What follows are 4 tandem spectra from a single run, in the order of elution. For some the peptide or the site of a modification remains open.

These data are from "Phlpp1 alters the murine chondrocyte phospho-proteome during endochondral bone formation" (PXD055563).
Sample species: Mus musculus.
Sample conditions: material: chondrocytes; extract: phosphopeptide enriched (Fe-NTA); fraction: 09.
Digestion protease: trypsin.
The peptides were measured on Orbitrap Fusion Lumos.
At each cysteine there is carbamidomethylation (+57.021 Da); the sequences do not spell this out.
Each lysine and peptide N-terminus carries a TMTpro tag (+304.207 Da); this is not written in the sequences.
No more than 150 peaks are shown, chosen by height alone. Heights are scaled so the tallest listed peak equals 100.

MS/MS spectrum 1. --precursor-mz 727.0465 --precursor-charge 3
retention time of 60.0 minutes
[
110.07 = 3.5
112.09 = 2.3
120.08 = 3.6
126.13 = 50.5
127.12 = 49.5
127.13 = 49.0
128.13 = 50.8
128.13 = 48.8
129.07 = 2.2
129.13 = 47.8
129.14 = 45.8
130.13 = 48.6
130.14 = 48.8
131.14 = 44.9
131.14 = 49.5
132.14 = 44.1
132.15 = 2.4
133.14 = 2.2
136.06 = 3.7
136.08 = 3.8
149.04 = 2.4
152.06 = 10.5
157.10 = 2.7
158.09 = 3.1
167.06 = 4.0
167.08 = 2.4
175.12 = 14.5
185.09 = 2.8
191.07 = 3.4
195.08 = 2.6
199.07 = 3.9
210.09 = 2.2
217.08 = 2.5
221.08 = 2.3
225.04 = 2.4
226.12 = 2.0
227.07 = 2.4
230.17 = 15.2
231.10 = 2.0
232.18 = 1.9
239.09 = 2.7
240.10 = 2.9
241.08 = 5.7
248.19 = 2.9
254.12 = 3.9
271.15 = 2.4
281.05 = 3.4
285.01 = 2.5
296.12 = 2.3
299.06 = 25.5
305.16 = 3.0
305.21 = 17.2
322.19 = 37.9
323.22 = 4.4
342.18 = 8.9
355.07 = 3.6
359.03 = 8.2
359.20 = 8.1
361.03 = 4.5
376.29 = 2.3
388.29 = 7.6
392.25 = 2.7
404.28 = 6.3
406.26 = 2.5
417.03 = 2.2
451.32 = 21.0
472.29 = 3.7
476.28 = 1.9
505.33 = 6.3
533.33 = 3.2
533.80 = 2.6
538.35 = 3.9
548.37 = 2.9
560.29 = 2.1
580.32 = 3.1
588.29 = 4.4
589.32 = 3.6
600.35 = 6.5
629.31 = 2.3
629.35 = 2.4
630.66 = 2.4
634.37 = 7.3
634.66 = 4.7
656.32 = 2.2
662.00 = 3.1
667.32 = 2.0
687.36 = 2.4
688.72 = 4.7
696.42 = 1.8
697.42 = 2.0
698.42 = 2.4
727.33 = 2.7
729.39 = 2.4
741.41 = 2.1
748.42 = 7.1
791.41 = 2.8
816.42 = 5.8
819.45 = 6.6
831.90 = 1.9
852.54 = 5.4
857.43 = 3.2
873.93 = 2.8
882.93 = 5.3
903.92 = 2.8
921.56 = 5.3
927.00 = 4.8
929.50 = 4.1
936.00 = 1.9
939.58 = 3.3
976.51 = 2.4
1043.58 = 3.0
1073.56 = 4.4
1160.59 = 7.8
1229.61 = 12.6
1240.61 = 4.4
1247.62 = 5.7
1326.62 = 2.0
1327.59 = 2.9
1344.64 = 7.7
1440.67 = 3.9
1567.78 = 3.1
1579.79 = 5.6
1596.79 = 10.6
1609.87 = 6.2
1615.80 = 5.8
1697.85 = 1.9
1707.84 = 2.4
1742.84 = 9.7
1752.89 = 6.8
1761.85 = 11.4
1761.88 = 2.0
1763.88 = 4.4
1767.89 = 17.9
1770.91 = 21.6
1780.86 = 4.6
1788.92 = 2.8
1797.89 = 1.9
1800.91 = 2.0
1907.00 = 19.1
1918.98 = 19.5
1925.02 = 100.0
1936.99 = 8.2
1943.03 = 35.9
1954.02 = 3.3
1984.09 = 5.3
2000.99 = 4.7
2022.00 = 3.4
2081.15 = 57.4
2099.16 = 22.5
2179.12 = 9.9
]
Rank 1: KDS(ph)SGSISEQLPSR (prob. 60%); alternatively KDSS(ph)GSISEQLPSR (prob. 35%)
The site of the modification is ambiguous.
Annotated peaks, taking the likeliest candidate: [(175.12, "y1+"), (359.20, "y3+"), (472.29, "y4+"), (600.35, "y5+"), (729.39, "y6+"), (816.42, "y7+"), (929.50, "y8+"), (1073.56, "y10+"), (1160.59, "y11+"), (1327.59, "y12+"), (852.54, "b2+"), (1579.79, "b9+"), (1707.84, "b10+"), (158.09, "y1-NH3+"), (342.18, "y3-NH3+"), (1229.61, "y12-H3PO4+"), (1344.64, "y13-H3PO4+"), (921.56, "b3-H3PO4+"), (741.41, "b9-H3PO4++"), (1609.87, "b10-H3PO4+"), (2179.12, "precursor+"), (112.09, "immonium R-NH3"), (305.21, "cleaved tag"), (126.13, "reporter ion"), (127.12, "reporter ion"), (127.13, "reporter ion"), (128.13, "reporter ion"), (128.13, "reporter ion"), (129.13, "reporter ion"), (129.14, "reporter ion"), (130.13, "reporter ion"), (130.14, "reporter ion"), (131.14, "reporter ion"), (131.14, "reporter ion"), (132.14, "reporter ion"), (132.15, "reporter ion"), (133.14, "reporter ion")]

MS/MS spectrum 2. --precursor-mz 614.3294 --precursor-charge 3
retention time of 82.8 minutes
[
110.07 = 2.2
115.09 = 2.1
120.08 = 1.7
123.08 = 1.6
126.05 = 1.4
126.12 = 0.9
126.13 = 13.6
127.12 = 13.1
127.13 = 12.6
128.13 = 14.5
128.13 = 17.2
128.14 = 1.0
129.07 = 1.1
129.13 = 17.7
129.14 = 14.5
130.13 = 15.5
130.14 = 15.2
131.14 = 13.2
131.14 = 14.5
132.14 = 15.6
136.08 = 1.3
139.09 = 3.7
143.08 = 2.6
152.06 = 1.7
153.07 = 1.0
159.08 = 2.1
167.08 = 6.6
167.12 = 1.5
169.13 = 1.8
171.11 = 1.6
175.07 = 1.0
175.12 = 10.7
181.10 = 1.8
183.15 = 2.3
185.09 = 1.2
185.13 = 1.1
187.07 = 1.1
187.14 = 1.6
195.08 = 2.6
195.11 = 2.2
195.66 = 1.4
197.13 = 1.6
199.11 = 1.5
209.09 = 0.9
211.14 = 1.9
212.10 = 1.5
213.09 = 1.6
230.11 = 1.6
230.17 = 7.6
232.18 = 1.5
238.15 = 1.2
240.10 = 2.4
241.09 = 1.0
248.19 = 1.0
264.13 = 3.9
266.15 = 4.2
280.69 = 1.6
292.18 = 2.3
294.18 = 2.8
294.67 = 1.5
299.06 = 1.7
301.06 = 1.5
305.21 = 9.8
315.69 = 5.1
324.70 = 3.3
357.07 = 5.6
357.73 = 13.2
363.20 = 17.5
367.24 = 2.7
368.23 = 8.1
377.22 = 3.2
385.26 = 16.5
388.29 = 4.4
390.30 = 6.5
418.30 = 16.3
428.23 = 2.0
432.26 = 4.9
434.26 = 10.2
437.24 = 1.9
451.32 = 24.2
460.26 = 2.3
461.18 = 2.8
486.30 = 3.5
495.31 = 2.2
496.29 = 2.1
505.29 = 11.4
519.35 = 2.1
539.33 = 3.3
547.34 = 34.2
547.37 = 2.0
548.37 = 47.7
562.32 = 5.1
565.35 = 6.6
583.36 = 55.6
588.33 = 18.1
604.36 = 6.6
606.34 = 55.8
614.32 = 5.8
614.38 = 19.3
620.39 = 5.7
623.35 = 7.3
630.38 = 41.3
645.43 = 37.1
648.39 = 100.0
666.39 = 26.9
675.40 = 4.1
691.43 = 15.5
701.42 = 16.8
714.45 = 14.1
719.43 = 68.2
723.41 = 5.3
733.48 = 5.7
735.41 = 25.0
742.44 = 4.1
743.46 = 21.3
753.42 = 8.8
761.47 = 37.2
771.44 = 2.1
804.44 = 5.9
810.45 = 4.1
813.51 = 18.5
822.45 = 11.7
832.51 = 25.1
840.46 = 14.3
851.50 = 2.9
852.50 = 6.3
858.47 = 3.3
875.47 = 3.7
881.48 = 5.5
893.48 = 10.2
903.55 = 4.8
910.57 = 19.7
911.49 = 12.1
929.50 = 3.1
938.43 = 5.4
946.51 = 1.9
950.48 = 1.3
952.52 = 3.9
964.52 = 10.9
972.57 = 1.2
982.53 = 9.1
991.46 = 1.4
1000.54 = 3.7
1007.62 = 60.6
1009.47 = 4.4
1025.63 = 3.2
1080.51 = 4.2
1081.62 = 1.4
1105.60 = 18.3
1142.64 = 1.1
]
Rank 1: IETIAASST(ph)PTPIR (prob. 95%)
Mods: phosphorylation on T9 | Calculated monoisotopic mass: 1839.9668 Da | Order taken from the database: S7-T9, P12-I13
Annotated peaks: [(175.12, "y1+"), (385.26, "y3+"), (486.30, "y4+"), (583.36, "y5+"), (292.18, "y5++"), (938.43, "y8+"), (1009.47, "y9+"), (1080.51, "y10+"), (418.30, "b1+"), (547.34, "b2+"), (648.39, "b3+"), (761.47, "b4+"), (832.51, "b5+"), (903.55, "b6+"), (367.24, "y3-H2O+"), (368.23, "y3-NH3+"), (565.35, "y5-H2O+"), (666.39, "y6-H3PO4+"), (753.42, "y7-H3PO4+"), (377.22, "y7-H3PO4++"), (840.46, "y8-H3PO4+"), (911.49, "y9-H3PO4+"), (991.46, "y9-H2O+"), (982.53, "y10-H3PO4+"), (630.38, "b3-H2O+"), (743.46, "b4-H2O+"), (972.57, "b7-H2O+"), (390.30, "a1+"), (519.35, "a2+"), (620.39, "a3+"), (733.48, "a4+"), (115.09, "AA-CO internal"), (143.08, "AA internal"), (159.08, "AS internal"), (171.11, "PT-CO internal"), (175.07, "SS internal"), (181.10, "PT-H2O internal"), (183.15, "PI-CO internal"), (185.13, "IA internal"), (199.11, "PT internal"), (211.14, "PI internal"), (212.10, "AAS-H2O internal"), (230.11, "AAS internal"), (305.21, "cleaved tag"), (126.12, "reporter ion"), (126.13, "reporter ion"), (127.12, "reporter ion"), (127.13, "reporter ion"), (128.13, "reporter ion"), (128.13, "reporter ion"), (128.14, "reporter ion"), (129.13, "reporter ion"), (129.14, "reporter ion"), (130.13, "reporter ion"), (130.14, "reporter ion"), (131.14, "reporter ion"), (131.14, "reporter ion"), (132.14, "reporter ion")]

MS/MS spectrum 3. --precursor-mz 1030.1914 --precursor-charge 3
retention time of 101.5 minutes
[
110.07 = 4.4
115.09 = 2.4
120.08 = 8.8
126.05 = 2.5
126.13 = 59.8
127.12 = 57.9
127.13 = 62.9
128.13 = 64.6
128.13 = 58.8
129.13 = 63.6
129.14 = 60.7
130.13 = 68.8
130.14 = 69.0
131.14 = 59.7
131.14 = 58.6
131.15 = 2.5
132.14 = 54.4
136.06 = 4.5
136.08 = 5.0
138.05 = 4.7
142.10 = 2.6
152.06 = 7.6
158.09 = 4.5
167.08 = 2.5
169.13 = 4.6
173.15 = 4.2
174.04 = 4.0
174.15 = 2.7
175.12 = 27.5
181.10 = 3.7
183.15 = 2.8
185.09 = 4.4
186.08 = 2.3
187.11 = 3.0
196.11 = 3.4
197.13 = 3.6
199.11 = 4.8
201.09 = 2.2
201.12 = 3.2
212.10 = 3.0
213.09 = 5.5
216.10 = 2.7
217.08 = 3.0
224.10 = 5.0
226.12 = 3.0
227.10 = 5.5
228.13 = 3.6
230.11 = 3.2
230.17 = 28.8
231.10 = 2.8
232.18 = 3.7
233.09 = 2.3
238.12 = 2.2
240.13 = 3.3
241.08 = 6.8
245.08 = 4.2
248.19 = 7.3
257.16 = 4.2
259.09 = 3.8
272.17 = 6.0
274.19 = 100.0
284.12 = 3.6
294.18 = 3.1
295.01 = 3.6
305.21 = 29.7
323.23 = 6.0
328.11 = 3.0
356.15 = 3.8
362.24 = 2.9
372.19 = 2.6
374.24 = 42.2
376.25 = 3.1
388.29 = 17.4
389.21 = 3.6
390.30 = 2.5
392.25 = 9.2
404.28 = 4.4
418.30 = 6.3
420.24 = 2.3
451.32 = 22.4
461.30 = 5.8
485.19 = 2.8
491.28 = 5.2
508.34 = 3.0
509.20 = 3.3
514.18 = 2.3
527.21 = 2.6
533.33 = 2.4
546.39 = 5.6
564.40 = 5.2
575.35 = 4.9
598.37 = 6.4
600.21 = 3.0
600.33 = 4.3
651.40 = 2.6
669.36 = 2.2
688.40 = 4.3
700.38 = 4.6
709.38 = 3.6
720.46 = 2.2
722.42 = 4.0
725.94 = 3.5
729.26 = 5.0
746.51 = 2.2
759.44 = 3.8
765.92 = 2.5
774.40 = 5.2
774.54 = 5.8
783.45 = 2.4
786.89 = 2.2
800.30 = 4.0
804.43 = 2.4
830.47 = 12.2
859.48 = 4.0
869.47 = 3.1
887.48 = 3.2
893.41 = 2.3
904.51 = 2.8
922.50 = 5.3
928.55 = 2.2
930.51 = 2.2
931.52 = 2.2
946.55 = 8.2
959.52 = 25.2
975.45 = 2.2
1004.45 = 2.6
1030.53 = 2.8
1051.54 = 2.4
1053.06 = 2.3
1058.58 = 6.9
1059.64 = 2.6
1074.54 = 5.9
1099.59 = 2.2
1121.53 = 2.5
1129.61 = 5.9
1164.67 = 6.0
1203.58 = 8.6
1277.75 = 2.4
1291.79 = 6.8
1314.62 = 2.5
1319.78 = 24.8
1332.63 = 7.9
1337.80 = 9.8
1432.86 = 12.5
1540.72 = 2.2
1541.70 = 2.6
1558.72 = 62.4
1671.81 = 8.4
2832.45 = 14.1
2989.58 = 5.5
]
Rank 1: S(ph)PESSIKIPEEEDEAASVLDVR (prob. 80%); alternatively SPES(ph)SIKIPEEEDEAASVLDVR (prob. 10%); alternatively SPESS(ph)IKIPEEEDEAASVLDVR (prob. 10%)
The site of the modification is ambiguous.
Annotated peaks, taking the likeliest candidate: [(175.12, "y1+"), (274.19, "y2+"), (389.21, "y3+"), (688.40, "y6+"), (759.44, "y7+"), (830.47, "y8+"), (959.52, "y9+"), (1074.54, "y10+"), (1203.58, "y11+"), (1332.63, "y12+"), (1558.72, "y14+"), (1671.81, "y15+"), (709.38, "b7++"), (765.92, "b8++"), (158.09, "y1-NH3+"), (257.16, "y2-NH3+"), (372.19, "y3-NH3+"), (1314.62, "y12-H2O+"), (1540.72, "y14-H2O+"), (1541.70, "y14-NH3+"), (600.33, "b3-H3PO4+"), (774.40, "b5-H3PO4+"), (887.48, "b6-H3PO4+"), (1319.78, "b7-H3PO4+"), (700.38, "b7-H2O++"), (1432.86, "b8-H3PO4+"), (1121.53, "b14-NH3++"), (187.11, "SV internal"), (199.11, "PE-CO internal"), (201.09, "EA internal"), (201.12, "SI internal"), (212.10, "AAS-H2O internal"), (217.08, "ES internal"), (227.10, "PE internal"), (230.11, "AAS internal"), (231.10, "EE-CO internal"), (241.08, "EE-H2O internal"), (245.08, "ED internal"), (259.09, "EE internal"), (356.15, "PEE internal"), (485.19, "PEEE internal"), (546.39, "IK internal"), (600.21, "PEEED internal"), (720.46, "SSIK internal"), (729.26, "PEEEDE internal"), (746.51, "SIKI internal"), (946.55, "PESSIK internal"), (305.21, "cleaved tag"), (126.13, "reporter ion"), (127.12, "reporter ion"), (127.13, "reporter ion"), (128.13, "reporter ion"), (128.13, "reporter ion"), (129.13, "reporter ion"), (129.14, "reporter ion"), (130.13, "reporter ion"), (130.14, "reporter ion"), (131.14, "reporter ion"), (131.14, "reporter ion"), (131.15, "reporter ion"), (132.14, "reporter ion")]

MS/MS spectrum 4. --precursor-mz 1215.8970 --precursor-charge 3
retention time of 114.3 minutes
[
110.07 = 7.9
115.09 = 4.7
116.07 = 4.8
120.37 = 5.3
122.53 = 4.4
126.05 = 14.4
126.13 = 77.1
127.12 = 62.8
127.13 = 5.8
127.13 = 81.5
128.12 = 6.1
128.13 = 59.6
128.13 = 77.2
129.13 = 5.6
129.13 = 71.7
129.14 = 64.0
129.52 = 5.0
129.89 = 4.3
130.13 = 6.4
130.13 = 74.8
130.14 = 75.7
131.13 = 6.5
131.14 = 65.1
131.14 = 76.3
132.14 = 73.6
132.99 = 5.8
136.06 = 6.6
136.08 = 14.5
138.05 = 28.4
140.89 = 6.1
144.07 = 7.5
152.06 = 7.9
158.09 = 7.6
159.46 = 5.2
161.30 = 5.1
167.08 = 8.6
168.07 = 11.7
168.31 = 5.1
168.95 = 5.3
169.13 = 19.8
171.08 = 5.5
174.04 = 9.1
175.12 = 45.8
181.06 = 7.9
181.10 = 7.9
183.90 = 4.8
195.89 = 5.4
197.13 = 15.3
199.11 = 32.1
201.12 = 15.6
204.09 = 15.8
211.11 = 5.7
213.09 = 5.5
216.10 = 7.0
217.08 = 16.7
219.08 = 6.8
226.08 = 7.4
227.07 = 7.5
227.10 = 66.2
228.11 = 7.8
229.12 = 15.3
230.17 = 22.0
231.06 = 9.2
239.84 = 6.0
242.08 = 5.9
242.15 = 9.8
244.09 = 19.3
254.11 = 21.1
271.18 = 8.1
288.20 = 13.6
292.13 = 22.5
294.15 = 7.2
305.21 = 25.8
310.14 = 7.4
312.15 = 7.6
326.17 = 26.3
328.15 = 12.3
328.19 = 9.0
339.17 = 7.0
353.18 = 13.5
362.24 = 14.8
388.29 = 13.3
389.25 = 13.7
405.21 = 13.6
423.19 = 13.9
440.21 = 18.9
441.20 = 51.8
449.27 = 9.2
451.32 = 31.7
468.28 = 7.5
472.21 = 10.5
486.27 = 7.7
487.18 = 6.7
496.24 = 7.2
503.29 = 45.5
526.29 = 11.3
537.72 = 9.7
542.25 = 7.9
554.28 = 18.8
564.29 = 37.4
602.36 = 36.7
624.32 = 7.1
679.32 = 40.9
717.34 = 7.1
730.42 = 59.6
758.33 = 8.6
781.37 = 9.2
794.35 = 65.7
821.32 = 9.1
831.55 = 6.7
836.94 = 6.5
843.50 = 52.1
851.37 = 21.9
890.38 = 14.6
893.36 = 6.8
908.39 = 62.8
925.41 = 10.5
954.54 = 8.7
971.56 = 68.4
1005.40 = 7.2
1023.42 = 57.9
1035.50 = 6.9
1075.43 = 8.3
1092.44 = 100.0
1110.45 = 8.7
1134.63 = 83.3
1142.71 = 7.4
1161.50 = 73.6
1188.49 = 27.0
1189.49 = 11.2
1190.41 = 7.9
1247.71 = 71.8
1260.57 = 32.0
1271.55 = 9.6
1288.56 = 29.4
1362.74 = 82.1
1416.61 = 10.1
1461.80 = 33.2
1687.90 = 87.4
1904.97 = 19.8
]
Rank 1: GSDDDGGDS(ph)PVQDIDTPEVDLYQLQVNTLR (prob. 95%)
Mods: phosphorylation on S9 | Calculated monoisotopic mass: 3644.6692 Da | Order taken from the database: P10-T16, P17-E18
Annotated peaks: [(175.12, "y1+"), (288.20, "y2+"), (389.25, "y3+"), (503.29, "y4+"), (602.36, "y5+"), (730.42, "y6+"), (843.50, "y7+"), (971.56, "y8+"), (1134.63, "y9+"), (1247.71, "y10+"), (1362.74, "y11+"), (1461.80, "y12+"), (1687.90, "y14+"), (362.24, "b1+"), (449.27, "b2+"), (564.29, "b3+"), (679.32, "b4+"), (794.35, "b5+"), (851.37, "b6+"), (908.39, "b7+"), (1023.42, "b8+"), (1190.41, "b9+"), (158.09, "y1-NH3+"), (271.18, "y2-NH3+"), (486.27, "y4-NH3+"), (954.54, "y8-NH3+"), (890.38, "b7-H2O+"), (1005.40, "b8-H2O+"), (1092.44, "b9-H3PO4+"), (1288.56, "b11-H3PO4+"), (1416.61, "b12-H3PO4+"), (169.13, "PV-CO internal"), (181.10, "TP-H2O internal"), (197.13, "PV internal"), (199.11, "TP internal"), (201.12, "DI-CO internal"), (216.10, "NT internal"), (217.08, "DT internal"), (227.10, "PE internal"), (229.12, "DI internal"), (231.06, "DD internal"), (242.15, "QL internal"), (244.09, "QD internal"), (292.13, "YQ internal"), (310.14, "TPE-H2O internal"), (326.17, "PEV internal"), (328.15, "TPE internal"), (328.19, "VDL internal"), (405.21, "LYQ internal"), (440.21, "PVQD internal"), (441.20, "PEVD internal"), (472.21, "QDID internal"), (554.28, "PEVDL internal"), (717.34, "PEVDLY internal"), (136.08, "immonium Y"), (305.21, "cleaved tag"), (126.13, "reporter ion"), (127.12, "reporter ion"), (127.13, "reporter ion"), (127.13, "reporter ion"), (128.12, "reporter ion"), (128.13, "reporter ion"), (128.13, "reporter ion"), (129.13, "reporter ion"), (129.13, "reporter ion"), (129.14, "reporter ion"), (130.13, "reporter ion"), (130.13, "reporter ion"), (130.14, "reporter ion"), (131.13, "reporter ion"), (131.14, "reporter ion"), (131.14, "reporter ion"), (132.14, "reporter ion"), (228.11, "PE internal iso1")]